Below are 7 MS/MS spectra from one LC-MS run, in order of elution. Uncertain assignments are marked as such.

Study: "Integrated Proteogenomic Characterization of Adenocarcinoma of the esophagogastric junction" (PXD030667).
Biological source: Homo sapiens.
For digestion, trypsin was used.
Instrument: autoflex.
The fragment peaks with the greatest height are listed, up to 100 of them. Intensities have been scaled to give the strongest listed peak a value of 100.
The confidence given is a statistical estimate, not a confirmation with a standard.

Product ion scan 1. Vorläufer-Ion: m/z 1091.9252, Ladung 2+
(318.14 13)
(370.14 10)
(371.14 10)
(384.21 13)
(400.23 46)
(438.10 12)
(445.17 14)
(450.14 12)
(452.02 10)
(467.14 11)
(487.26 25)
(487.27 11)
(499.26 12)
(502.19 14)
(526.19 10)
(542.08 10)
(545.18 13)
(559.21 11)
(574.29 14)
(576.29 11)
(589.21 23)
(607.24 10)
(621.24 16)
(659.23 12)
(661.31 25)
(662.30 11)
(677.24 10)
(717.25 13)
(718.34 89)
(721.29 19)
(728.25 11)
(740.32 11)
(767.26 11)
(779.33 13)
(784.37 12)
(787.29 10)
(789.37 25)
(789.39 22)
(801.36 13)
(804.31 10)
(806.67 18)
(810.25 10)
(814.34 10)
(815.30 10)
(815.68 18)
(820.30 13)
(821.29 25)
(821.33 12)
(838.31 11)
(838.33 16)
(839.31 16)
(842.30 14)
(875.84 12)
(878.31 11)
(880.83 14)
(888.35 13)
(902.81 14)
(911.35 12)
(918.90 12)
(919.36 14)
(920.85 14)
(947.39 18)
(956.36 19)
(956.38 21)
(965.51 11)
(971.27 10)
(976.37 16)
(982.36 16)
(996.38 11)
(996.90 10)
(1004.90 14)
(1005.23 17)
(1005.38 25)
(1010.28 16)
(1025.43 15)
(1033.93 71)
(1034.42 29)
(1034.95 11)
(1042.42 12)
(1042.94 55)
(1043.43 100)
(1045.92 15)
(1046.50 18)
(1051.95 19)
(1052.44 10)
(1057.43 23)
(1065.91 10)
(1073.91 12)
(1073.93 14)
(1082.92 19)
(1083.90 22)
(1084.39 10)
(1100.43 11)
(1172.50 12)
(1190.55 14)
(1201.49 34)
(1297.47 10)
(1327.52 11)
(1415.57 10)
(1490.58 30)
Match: SSGNSSSSGSGSGSTS(ph)AGSSSPGAR (prob. 90%); SSGNSSSSGSGSGST(ph)SAGSSSPGAR (prob. 5%)
The fragments leave the site open.
What each peak is (first sequence): 1043.43 precursor-H3PO4²⁺ isotope | 718.34 y8 | 1042.94 precursor-H3PO4²⁺ | 400.23 y4 | 1201.49 y13 | 487.26 y5 | 661.31 y7 | 821.29 b10-NH3 | 589.21 b7-H2O | 1057.43 y11 | 789.39 y9 | 956.38 y10 | 1082.92 precursor-H2O²⁺ | 1046.50 y12-H3PO4 | 982.36 b12 | 976.37 y22²⁺ | 574.29 y6 | 1004.90 y23²⁺ | 502.19 b6-H2O | 1190.55 y14-H3PO4 | 919.36 y21²⁺ | 820.30 b10-H2O | 875.84 y20²⁺ | 838.31 b10 | 878.31 b11-NH3 | 1327.52 y15-H2O | 996.38 y23-NH3²⁺ | 607.24 b7 | 677.24 b8-NH3 | 1415.57 y16-NH3

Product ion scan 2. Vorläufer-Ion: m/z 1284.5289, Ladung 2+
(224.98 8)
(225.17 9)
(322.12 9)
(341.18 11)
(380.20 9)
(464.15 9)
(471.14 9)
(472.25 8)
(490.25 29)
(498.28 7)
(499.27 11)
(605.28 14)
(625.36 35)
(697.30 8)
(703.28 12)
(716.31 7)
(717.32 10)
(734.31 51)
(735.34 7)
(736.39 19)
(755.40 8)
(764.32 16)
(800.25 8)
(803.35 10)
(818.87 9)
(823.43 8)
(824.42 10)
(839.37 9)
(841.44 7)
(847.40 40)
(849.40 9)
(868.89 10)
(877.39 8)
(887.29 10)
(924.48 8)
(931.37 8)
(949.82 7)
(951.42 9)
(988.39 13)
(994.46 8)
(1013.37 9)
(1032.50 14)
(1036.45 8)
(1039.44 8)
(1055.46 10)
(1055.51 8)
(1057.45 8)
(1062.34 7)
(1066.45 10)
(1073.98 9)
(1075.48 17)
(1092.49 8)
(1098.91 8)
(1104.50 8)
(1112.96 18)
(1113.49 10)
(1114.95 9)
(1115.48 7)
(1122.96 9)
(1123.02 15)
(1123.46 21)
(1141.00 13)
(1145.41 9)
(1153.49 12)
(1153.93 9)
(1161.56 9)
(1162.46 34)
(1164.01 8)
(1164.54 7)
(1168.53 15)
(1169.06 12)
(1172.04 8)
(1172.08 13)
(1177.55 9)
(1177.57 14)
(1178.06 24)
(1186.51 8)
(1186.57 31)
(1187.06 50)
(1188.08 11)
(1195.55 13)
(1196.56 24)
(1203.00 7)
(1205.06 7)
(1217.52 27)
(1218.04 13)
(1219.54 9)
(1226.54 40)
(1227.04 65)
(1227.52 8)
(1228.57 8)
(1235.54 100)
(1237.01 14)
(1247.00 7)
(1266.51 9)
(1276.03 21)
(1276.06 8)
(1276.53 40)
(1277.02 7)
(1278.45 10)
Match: KPDGVKESTES(ph)S(ph)NTTIEDEDVK (prob. 25%); KPDGVKEST(ph)ES(ph)SNTTIEDEDVK (prob. 20%); KPDGVKEST(ph)ESS(ph)NTTIEDEDVK (prob. 20%); KPDGVKES(ph)TES(ph)SNTTIEDEDVK (prob. 10%); anything else (prob. 25%)
The fragments leave the site open.
What each peak is (first sequence): 1235.54 precursor-H3PO4²⁺ | 734.31 y6 | 1276.53 precursor-NH3²⁺ isotope | 847.40 y7 | 625.36 b6 | 490.25 y4 | 1123.46 y20-H3PO4²⁺ isotope | 1276.03 precursor-NH3²⁺ | 736.39 b7-H2O | 1112.96 b20-H3PO4²⁺ | 605.28 y5 | 341.18 b3 | 824.42 b8-NH3 | 868.89 b16-H3PO4²⁺ | 1122.96 y20-H3PO4²⁺ | 823.43 b8-H2O | 924.48 b9-H2O | 716.31 y6-H2O | 841.44 b8

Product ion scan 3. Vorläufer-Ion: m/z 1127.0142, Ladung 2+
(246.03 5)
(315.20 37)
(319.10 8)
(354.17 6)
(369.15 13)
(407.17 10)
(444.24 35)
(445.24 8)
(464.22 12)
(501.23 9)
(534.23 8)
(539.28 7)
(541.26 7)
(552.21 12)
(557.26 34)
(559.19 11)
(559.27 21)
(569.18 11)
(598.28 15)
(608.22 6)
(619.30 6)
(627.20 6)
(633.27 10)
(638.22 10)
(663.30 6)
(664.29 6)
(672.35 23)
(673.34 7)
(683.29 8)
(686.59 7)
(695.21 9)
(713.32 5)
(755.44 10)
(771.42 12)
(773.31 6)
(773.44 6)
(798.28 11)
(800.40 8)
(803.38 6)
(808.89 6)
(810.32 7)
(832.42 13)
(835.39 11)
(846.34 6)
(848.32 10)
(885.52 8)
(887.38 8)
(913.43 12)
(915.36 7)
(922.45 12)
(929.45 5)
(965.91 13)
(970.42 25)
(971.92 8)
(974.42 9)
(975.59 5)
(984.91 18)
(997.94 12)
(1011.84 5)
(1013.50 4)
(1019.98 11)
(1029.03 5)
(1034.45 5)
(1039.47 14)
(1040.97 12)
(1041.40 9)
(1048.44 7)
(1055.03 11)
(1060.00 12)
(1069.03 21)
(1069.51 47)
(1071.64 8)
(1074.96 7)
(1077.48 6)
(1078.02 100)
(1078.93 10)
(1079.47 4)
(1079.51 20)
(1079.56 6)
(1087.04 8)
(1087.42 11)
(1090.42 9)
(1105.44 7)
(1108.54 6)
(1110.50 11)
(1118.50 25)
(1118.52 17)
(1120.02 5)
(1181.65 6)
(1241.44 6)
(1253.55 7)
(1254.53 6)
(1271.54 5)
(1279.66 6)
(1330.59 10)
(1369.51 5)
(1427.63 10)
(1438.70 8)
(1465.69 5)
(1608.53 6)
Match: KGNAEGSS(ph)DEEGKLVIDEPAK (prob. 75%); KGNAEGS(ph)SDEEGKLVIDEPAK (prob. 25%)
The fragments leave the site open.
What each peak is (first sequence): 1078.02 precursor-H3PO4²⁺ | 315.20 y3 | 444.24 y4 | 557.26 b6 | 1118.50 precursor-NH3²⁺ | 672.35 y6 | 559.27 y5 | 771.42 y7 | 541.26 y5-H2O | 354.17 b4-NH3 | 1181.65 y11-NH3 | 1241.44 b12 | 1369.51 b13 | 1034.45 y19²⁺ | 713.32 b8-H3PO4 | 1271.54 b13-H3PO4

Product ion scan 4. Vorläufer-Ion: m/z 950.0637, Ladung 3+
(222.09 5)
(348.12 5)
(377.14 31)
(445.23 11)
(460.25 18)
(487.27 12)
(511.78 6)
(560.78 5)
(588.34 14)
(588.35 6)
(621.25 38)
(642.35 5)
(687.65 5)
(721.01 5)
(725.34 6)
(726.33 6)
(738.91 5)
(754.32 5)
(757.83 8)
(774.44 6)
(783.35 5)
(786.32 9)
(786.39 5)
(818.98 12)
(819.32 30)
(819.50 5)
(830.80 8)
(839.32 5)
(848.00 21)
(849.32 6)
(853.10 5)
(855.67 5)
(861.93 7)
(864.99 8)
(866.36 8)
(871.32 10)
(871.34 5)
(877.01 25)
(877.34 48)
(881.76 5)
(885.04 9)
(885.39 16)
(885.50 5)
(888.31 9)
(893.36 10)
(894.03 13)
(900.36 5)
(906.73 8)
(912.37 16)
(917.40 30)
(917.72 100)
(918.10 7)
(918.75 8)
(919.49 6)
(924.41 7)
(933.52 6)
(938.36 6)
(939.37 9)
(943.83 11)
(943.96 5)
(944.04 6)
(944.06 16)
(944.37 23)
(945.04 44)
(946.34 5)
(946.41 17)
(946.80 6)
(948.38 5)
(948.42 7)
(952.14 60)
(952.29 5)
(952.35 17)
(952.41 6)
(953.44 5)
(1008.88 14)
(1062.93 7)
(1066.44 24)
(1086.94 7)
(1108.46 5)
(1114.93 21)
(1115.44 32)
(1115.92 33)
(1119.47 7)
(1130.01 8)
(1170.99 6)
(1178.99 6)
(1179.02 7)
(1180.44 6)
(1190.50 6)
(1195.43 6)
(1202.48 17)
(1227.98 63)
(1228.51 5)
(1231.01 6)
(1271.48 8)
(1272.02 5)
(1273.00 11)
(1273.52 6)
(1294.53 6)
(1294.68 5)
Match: IGHHSTSDDSSAY(ph)RSVDEVNYWDK (prob. 50%); anything else (prob. 50%)
What each peak is: 917.40 precursor-H3PO4³⁺ | 1202.48 y20²⁺ | 944.06 precursor-H2O³⁺ | 445.23 b4 | 939.37 b17-H2O²⁺ | 1119.47 b20²⁺ | 725.34 y5 | 953.44 y7 | 1108.46 y18²⁺ | 948.38 b17²⁺

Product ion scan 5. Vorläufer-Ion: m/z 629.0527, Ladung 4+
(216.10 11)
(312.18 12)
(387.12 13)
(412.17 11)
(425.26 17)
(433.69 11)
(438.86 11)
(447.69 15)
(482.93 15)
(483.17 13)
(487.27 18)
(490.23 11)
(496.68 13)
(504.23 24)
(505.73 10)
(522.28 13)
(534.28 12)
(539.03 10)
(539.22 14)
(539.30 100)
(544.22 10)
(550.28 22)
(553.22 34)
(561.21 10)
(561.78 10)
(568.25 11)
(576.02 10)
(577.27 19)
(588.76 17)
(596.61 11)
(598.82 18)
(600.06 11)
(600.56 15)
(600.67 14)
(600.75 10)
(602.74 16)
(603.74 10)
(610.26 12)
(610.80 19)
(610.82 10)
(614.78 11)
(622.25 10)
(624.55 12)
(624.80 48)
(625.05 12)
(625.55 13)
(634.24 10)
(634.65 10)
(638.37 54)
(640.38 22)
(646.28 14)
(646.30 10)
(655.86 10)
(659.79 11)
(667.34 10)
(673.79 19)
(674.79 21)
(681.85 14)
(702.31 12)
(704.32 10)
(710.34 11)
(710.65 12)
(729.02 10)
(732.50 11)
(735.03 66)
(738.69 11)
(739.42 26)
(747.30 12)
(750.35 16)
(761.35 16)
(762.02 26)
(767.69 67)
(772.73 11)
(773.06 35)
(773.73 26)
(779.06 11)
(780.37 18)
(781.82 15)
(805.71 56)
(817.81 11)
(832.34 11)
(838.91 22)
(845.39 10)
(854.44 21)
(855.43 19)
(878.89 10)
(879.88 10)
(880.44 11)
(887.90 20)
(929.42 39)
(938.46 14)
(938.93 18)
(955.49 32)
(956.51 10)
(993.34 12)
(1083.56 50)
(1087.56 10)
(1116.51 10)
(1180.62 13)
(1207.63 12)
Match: VLATEDRS(ph)DHLIQTDTVNLHR (prob. 65%); VLAT(ph)EDRSDHLIQTDTVNLHR (prob. 30%)
The fragments leave the site open.
What each peak is (first sequence): 539.30 y4 | 767.69 y19³⁺ | 638.37 y5 | 1083.56 y9 | 624.80 precursor-NH3⁴⁺ | 929.42 b16-H2O²⁺ | 955.49 y8 | 739.42 y6 | 838.91 b15-H3PO4²⁺ | 854.44 y7 | 887.90 b15²⁺ | 780.37 b20³⁺ | 598.82 y10²⁺ | 425.26 y3 | 602.74 b10²⁺ | 482.93 y12³⁺ | 938.46 y8-NH3 | 522.28 y4-NH3 | 312.18 y2 | 625.05 precursor-NH3⁴⁺ isotope | 624.55 precursor-H2O⁴⁺ | 710.34 y17³⁺ | 878.89 b15-H2O²⁺

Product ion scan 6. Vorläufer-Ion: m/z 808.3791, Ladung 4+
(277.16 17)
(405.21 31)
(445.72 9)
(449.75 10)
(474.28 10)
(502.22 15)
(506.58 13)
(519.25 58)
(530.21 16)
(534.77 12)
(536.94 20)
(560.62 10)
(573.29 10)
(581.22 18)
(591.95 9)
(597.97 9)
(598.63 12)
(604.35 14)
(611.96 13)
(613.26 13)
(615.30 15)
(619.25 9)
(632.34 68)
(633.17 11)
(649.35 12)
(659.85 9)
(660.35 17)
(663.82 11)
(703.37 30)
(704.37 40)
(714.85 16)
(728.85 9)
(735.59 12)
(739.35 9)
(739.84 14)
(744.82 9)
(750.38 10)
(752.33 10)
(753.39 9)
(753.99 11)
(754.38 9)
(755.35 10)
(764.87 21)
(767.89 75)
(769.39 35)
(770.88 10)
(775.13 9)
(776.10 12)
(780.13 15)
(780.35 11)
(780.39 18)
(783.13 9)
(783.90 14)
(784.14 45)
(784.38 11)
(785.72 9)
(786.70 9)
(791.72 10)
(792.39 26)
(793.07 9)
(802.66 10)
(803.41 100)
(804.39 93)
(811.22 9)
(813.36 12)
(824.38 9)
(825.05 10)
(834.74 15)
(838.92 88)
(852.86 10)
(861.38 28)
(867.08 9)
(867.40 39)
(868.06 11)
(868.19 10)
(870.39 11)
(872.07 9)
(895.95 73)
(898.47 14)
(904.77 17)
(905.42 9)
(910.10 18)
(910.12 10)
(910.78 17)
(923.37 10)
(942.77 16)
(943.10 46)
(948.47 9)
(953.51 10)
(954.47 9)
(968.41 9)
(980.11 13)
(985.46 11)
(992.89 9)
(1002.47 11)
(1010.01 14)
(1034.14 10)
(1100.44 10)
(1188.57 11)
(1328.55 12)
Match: IYQNIQDGS(ph)LDLNAAESGVQHKPSAPQGGR (prob. 90%)
What each peak is: 803.41 y16²⁺ | 838.92 y17²⁺ | 767.89 y15²⁺ | 895.95 y18²⁺ | 632.34 b5 | 519.25 b4 | 943.10 y27³⁺ isotope | 784.14 precursor-H3PO4⁴⁺ isotope | 769.39 y8 | 405.21 b3 | 703.37 y14²⁺ | 904.77 y26³⁺ | 277.16 b2 | 942.77 y27³⁺ | 783.90 precursor-H3PO4⁴⁺ | 1010.01 y20²⁺ | 604.35 a5 | 985.46 y28³⁺ | 573.29 y11-NH3²⁺ | 739.35 y28⁴⁺ | 659.85 y13²⁺ | 867.08 y25³⁺ | 824.38 y24³⁺

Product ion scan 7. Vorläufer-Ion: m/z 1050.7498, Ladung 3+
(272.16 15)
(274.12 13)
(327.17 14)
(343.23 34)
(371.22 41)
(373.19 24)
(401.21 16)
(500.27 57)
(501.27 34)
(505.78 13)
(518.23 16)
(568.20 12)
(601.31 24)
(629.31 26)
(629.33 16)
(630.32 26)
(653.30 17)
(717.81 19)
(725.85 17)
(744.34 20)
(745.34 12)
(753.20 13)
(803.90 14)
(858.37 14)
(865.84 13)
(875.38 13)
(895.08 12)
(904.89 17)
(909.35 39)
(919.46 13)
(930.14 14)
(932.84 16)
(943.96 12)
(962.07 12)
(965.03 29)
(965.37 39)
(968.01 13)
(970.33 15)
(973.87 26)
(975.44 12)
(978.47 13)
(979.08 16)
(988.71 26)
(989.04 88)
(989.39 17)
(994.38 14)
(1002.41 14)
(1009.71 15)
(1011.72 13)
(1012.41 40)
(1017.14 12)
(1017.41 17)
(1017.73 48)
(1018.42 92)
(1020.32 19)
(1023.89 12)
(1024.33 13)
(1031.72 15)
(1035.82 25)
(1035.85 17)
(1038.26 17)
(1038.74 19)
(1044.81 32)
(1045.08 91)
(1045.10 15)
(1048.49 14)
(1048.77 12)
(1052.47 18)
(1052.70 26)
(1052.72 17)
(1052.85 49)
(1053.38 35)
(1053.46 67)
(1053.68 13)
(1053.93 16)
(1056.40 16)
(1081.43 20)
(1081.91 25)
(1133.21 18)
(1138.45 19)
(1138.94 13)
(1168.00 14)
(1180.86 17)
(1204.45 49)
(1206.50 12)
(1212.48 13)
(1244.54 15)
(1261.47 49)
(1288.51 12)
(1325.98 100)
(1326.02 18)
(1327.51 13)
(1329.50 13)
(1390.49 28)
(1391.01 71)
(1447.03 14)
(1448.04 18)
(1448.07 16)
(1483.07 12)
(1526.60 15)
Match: VSALEEDMDDVESS(ph)EEEEEEDEKLER (prob. 60%); VSALEEDMDDVES(ph)SEEEEEEDEKLER (prob. 30%)
The fragments leave the site open.
What each peak is (first sequence): 1325.98 y21²⁺ | 1045.08 precursor-NH3³⁺ | 989.04 y24³⁺ isotope | 500.27 b5 | 1261.47 y20²⁺ | 371.22 b4 | 909.35 y14²⁺ | 965.37 y15-NH3²⁺ | 343.23 a4 | 965.03 y23³⁺ | 1390.49 y22²⁺ | 988.71 y24³⁺ | 973.87 y15²⁺ | 629.31 b6 | 744.34 b7 | 717.81 y11²⁺ | 1138.45 y18²⁺ | 653.30 y10²⁺ | 272.16 int. SAL | 1447.03 y23²⁺ | 875.38 b8 | 1212.48 y20-H3PO4²⁺ | 865.84 y13²⁺